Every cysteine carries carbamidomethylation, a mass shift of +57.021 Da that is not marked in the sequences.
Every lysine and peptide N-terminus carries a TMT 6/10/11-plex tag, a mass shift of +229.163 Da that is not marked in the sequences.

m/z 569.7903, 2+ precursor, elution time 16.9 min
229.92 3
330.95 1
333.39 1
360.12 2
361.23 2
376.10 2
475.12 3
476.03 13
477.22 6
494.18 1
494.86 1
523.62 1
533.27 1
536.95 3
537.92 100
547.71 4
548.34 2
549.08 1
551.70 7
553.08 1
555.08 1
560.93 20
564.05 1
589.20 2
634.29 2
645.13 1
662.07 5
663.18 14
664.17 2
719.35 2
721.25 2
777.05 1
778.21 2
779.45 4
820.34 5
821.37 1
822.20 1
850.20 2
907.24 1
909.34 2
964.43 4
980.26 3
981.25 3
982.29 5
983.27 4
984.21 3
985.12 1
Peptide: MDSTGVSGR - 99%
Mods: only the fixed ones | Calculated monoisotopic mass: 1137.5651 Da | Neutral mass: 1137.566 Da | Residues the ladder does not order: M1-D2, S3-T4, S7-G8
Interpreted peaks: y5 475.12, y7 663.18, b2 476.03, b4 664.17, b5 721.25, b6 820.34, b8 964.43, precursor-H2O++ 560.93, b6 M+1 821.37

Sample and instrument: Species listed for the study: Homo sapiens and Mus musculus. The sample: material: hippocampus; tmt channels: Ubqln2 knockout and wild type littermates mixed; method: TMT10-plex SPS-MS3, Orbitrap Fusion; fraction: 11. Enzymatic digestion was performed using trypsin. The data were collected using CID fragmentation. Fragment tolerance: 0.5 m/z.